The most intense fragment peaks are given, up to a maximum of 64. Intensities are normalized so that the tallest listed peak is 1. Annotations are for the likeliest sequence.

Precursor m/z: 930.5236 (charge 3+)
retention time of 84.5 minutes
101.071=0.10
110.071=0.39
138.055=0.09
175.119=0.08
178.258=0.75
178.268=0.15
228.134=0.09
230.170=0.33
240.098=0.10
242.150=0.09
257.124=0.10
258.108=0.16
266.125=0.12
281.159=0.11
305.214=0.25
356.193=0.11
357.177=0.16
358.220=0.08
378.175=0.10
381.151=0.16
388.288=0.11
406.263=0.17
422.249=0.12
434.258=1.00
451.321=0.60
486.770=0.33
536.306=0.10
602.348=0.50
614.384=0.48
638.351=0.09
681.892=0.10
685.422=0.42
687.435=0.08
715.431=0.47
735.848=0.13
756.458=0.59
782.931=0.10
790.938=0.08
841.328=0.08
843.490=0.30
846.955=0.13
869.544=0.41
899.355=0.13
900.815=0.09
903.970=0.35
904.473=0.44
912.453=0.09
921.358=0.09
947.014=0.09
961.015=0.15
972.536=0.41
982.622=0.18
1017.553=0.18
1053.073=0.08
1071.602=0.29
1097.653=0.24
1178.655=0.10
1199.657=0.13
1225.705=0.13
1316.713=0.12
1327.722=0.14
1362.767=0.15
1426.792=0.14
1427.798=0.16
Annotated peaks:
| m/z | ion |
|---|---|
| 101.071 | immonium Q |
| 110.071 | immonium H |
| 228.134 | internal VQ |
| 240.098 | internal QE-H2O |
| 242.150 | internal LQ |
| 257.124 | internal QQ |
| 258.108 | internal QE |
| 266.125 | internal HQ |
| 305.214 | intact tag |
| 356.193 | internal VQQ |
| 357.177 | internal QEV |
| 381.151 | internal HQD |
| 406.263 | a1 |
| 434.258 | b1 |
| 451.321 | y1 |
| 602.348 | b3 |
| 614.384 | y2 |
| 638.351 | internal PALQEV |
| 681.892 | y9²⁺ |
| 685.422 | y3 |
| 687.435 | a4 |
| 715.431 | b4 |
| 756.458 | y4 |
| 843.490 | b5 |
| 869.544 | y5 |
| 903.970 | b13²⁺ |
| 904.473 | b13²⁺ 13C |
| 972.536 | b6 |
| 982.622 | y6 |
| 1071.602 | b7 |
| 1097.653 | y7 |
| 1199.657 | b8 |
| 1225.705 | y8 |
| 1327.722 | b9 |
| 1362.767 | y9 |
| 1426.792 | b10 |
| 1427.798 | b10 13C |
Suggested sequence: (tmtpro)-EPALQEVQQVHQDILAAYK(tmtpro) selected as M+1
Certainty: highly likely
Mods: a TMTpro tag on the N-terminus and a TMTpro tag on K19
Calculated mass: 2787.5416 Da
Matched intensity: 71%
Protein: Syncoilin (Sync, Q9EPM5)
Neutral mass: 2788.549 Da (M+1 peak)
Residues the ladder does not order: P2-A3

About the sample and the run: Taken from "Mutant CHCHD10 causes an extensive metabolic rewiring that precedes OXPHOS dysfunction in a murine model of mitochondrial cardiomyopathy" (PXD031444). The specimen is from Mus musculus. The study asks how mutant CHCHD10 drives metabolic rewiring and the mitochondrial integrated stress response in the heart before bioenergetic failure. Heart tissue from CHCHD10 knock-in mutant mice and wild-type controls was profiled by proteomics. Recorded for this sample: material: heart. Digestion: trypsin. The peptide ions were fragmented by HCD; the mass spectrometer was Orbitrap Fusion Lumos.